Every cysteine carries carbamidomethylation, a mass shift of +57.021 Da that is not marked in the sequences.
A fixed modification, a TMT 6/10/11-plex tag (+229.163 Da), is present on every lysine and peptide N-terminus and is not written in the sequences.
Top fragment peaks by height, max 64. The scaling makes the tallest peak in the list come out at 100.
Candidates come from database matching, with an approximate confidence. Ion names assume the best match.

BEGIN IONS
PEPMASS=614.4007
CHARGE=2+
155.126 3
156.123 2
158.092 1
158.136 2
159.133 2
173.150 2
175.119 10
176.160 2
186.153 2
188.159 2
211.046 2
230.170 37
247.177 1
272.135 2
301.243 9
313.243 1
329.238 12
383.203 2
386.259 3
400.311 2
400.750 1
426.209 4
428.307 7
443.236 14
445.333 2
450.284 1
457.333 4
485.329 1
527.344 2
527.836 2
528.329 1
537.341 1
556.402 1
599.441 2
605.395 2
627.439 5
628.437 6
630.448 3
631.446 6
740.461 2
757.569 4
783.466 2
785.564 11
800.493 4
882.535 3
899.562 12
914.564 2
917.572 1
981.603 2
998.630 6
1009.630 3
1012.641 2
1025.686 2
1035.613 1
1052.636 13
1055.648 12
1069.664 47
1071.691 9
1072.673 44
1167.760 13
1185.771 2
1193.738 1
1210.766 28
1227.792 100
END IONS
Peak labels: [(158.092, "y1-NH3"), (175.119, "y1"), (230.170, "intact tag"), (272.135, "y2-NH3"), (301.243, "a1"), (329.238, "b1"), (400.311, "a2"), (400.750, "y5++"), (426.209, "y4-NH3"), (428.307, "b2"), (443.236, "y4"), (450.284, "y6++"), (527.344, "b6++"), (605.395, "prec-H2O++"), (757.569, "a3"), (783.466, "y5-NH3"), (785.564, "b3"), (800.493, "y5"), (882.535, "y6-NH3"), (899.562, "y6"), (1227.792, "prec")]
Call: VVKPGNR
Probability: 0.90
Mass error: +0.3 ppm
Intensity explained: 49%
Bond coverage: 4 of 6
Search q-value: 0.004
Neutral mass: 1226.787 Da
Cleavage: one end was not made by the enzyme
Stretches of unproven order: P4-N6

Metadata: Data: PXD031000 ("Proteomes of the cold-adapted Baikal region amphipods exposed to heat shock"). Experimental condition: organism: Eulimnogammarus cyaneus; material: whole body; mixed conditions: heat shock (24.6 °C, 24 h), control 6 °C before and after exposition, pooled reference. Proteolytic enzyme: trypsin. Acquired on Q Exactive. Peaks come from MaxQuant's processed lists, in which most multiply charged fragments are given as 1+.